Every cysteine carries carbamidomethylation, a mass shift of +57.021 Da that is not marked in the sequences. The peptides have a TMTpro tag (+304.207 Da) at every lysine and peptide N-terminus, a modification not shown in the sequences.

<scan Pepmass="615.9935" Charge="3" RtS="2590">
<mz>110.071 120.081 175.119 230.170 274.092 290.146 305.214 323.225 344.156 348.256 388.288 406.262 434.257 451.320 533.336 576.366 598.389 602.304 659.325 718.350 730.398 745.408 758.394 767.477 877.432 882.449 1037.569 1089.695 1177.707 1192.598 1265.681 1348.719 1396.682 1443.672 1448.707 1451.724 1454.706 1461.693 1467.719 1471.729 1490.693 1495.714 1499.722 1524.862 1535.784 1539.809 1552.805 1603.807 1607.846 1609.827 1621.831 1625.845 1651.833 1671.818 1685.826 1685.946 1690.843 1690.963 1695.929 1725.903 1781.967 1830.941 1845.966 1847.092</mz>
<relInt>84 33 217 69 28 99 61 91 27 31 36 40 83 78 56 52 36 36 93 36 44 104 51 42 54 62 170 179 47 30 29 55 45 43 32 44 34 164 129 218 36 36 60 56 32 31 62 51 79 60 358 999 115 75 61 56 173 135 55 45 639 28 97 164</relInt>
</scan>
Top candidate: EM(ox)IDKWEDR, 0.90
Modifications: oxidation on M2 | Mass error: -0.1 ppm | Bonds covered: 5 of 8 | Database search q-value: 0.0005 | Species: Rattus norvegicus
Fragment assignments: 175.119 y1+, 290.146 y2+, 305.214 intact tag, 406.262 a1+, 434.257 b1+, 745.408 b4-CH4SO+, 1037.569 y5+, 1177.707 b5-CH4SO+, 1265.681 y7+, 1348.719 y8-CH4SO+, 1539.809 b7-NH3+, 1607.846 b8-CH4SO+, 1845.966 precursor+

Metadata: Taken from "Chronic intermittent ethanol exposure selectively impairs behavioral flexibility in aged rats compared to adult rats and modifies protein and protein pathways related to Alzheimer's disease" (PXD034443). The sample is from Rattus norvegicus. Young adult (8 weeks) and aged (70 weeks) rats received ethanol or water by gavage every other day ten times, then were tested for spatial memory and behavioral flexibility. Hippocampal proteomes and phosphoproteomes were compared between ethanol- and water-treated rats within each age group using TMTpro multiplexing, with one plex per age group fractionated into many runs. The sample: material: hippocampus; time: young adult (8 weeks old at start); tmt mix: ethanol gavage and water gavage rats; fraction: 21. Digestion: trypsin. Data were collected on Q Exactive HF.